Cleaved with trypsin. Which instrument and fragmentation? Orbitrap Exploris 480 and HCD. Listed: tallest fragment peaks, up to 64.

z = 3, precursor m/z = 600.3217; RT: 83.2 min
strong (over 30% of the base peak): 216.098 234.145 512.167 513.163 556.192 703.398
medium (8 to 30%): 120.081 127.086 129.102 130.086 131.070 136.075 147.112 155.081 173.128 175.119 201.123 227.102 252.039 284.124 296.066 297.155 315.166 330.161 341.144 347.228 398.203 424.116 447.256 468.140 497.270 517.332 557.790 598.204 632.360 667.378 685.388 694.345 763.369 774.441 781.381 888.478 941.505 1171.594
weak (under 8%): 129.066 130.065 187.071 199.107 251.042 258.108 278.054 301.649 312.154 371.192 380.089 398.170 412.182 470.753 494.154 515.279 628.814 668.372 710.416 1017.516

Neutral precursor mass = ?
Result 1797.943 Da; calc: (m/z − 1.00728) × 3.

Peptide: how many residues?
18 residues.

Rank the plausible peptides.
TNVTVLGPENAADAVISK (0.99)

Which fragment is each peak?
216.098: b2
234.145: y2
703.398: y7
632.360: y6
129.102: y1-H2O
347.228: y3
497.270: b5-H2O
398.203: b4-H2O
315.166: b3
888.478: y9
517.332: y5
774.441: y8
341.144: int(PEN)
147.112: y1
557.790: y11²⁺
284.124: int(GPE)
667.378: b7-H2O
297.155: b3-H2O
685.388: b7
130.086: y1-NH3
1171.594: y12
515.279: b5
412.182: int(PENA)
1017.516: y10
258.108: int(AAD)

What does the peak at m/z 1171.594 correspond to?
That peak, m/z 1171.594, is y12: the last 12 residues (GPENAADAVISK), charge 1+.

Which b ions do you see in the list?
b2, b3, b5 and b7.